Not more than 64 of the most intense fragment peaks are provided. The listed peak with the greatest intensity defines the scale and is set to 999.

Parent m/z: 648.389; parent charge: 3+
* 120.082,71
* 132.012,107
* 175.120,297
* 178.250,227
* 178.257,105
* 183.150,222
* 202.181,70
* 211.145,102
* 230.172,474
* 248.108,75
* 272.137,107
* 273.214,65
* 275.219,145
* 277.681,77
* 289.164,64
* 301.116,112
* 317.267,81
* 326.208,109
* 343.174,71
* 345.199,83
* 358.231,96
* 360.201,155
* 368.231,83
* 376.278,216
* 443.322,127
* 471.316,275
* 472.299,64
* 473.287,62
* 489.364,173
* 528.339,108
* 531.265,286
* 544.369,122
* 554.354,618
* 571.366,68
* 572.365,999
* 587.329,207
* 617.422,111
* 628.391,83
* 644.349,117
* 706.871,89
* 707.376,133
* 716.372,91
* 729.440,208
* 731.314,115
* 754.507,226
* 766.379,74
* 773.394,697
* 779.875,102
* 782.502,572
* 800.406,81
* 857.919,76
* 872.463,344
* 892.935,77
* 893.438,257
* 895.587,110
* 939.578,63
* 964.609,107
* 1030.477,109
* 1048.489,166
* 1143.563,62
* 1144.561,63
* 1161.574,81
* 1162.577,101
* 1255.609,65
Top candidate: (tmt)-LEVGTPLNC(cam)LQLK(tmt)
Assignment confidence: 0.90
Next best: -
PTMs: a TMT 6/10/11-plex tag on the N-terminus, carbamidomethylation on C9 and a TMT 6/10/11-plex tag on K13
Elemental formula: C81[13C]8H153N19[15N]2O24S
Monoisotopic mass: 1942.1327 Da
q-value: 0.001
From protein: Amidohydrolase (Dhaf_2941, B8FYP1)
Protein's organism: Desulfitobacterium hafniense
Residues the ladder does not order: L1-E2, P6-L7, N8-L10
Identified fragments:
* 120.082,71 "unknown"
* 132.012,107 "unknown"
* 175.120,297 "unknown"
* 178.250,227 "unknown"
* 178.257,105 "unknown"
* 183.150,222 "unknown"
* 202.181,70 "unknown"
* 211.145,102 "unknown"
* 230.172,474 "whole tag"
* 248.108,75 "unknown"
* 272.137,107 "unknown"
* 273.214,65 "unknown"
* 275.219,145 "unknown"
* 277.681,77 "unknown"
* 289.164,64 "unknown"
* 301.116,112 "unknown"
* 317.267,81 "unknown"
* 326.208,109 "unknown"
* 343.174,71 "unknown"
* 345.199,83 "unknown"
* 358.231,96 "unknown"
* 360.201,155 "unknown"
* 368.231,83 "unknown"
* 376.278,216 "y1"
* 443.322,127 "unknown"
* 471.316,275 "unknown"
* 472.299,64 "b2"
* 473.287,62 "unknown"
* 489.364,173 "y2"
* 528.339,108 "unknown"
* 531.265,286 "unknown"
* 544.369,122 "unknown"
* 554.354,618 "unknown"
* 571.366,68 "b3"
* 572.365,999 "unknown"
* 587.329,207 "unknown"
* 617.422,111 "y3"
* 628.391,83 "b4"
* 644.349,117 "unknown"
* 706.871,89 "unknown"
* 707.376,133 "unknown"
* 716.372,91 "unknown"
* 729.440,208 "b5"
* 731.314,115 "unknown"
* 754.507,226 "unknown"
* 766.379,74 "unknown"
* 773.394,697 "unknown"
* 779.875,102 "unknown"
* 782.502,572 "unknown"
* 800.406,81 "unknown"
* 857.919,76 "unknown"
* 872.463,344 "unknown"
* 892.935,77 "unknown"
* 893.438,257 "unknown"
* 895.587,110 "unknown"
* 939.578,63 "b7"
* 964.609,107 "unknown"
* 1030.477,109 "unknown"
* 1048.489,166 "unknown"
* 1143.563,62 "unknown"
* 1144.561,63 "unknown"
* 1161.574,81 "unknown"
* 1162.577,101 "unknown"
* 1255.609,65 "unknown"

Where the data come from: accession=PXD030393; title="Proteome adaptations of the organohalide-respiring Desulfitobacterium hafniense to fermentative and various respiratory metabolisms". Species of origin: Desulfitobacterium hafniense DCB-2. Cleavage enzyme: trypsin. For these measurements the instrument was Orbitrap Fusion Lumos and fragmentation was done by HCD.